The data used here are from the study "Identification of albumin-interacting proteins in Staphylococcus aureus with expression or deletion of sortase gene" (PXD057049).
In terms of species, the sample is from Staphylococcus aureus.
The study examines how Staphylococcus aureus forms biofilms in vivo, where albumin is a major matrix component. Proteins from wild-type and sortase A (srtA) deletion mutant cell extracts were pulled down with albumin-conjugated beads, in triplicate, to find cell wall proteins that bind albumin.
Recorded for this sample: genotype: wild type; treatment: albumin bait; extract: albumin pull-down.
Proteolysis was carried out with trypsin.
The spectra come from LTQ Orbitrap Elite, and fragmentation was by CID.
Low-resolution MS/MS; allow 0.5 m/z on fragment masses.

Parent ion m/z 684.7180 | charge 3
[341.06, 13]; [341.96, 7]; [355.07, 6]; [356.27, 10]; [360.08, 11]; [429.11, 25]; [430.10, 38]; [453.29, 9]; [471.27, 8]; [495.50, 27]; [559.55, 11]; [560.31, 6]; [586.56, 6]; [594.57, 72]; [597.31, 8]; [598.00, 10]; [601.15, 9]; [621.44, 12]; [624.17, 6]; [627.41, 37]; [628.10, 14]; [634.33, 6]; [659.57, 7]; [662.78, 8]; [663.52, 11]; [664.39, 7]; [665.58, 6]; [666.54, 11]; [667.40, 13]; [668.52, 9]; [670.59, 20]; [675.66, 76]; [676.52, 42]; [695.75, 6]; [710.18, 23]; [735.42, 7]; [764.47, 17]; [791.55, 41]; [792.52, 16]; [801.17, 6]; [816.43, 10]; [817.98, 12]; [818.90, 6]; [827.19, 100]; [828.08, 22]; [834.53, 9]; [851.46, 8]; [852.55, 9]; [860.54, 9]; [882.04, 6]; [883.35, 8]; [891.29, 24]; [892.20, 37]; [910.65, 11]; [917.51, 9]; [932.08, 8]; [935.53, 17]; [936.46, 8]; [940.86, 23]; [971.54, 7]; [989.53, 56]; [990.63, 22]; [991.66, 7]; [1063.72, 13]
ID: TAVKAYTVTKPQTTQTVSK (99%)
Modifications: none; Elemental formula: C90H154N24O30; Calculated mass: 2051.1263 Da; Matched intensity: 54%; Bond coverage: 12 of 18; Residues the ladder does not order: T1-A2, P11-Q12, T14-T16, V17-K19
Explained peaks: y15^2 827.19; y16^3 594.57; y9 989.53; y14^2 791.55; y17^3 627.41; y9^2 495.50; y16^2 891.29; y17^2 940.86; y13^2 710.18; y9 M+1 990.63; b9 935.53; y7 764.47; b10 1063.72; y15-H2O^2 817.98; y10^2 559.55; y6 663.52; b8-H2O 816.43; b5-H2O 453.29; b16^2 860.54; b8 834.53; b9-H2O 917.51; b9 M+1 936.46; b16-H2O^2 851.46; b5 471.27; b7 735.42; y9-H2O 971.54; y12^2 659.57; b6 634.33; y16-H2O^2 882.04